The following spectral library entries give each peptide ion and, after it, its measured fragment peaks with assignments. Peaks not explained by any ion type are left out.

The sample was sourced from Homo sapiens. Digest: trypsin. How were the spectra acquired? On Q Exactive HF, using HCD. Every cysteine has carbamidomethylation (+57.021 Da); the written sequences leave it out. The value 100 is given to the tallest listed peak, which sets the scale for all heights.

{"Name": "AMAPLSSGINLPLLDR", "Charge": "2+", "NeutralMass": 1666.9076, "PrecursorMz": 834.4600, "peak_mz": [175.090, 175.119, 203.084, 298.175, 613.366, 697.898, 840.489, 1010.597, 1097.627, 1184.660, 1297.744, 1394.803], "h": [30, 28, 36, 29, 68, 40, 59, 45, 49, 100, 18, 39], "ann": ["a2", "y1", "b2", "internal PLS", "y5", "y13++", "y7", "y9", "y10", "y11", "y12", "y13"]}
Probability correct: 99%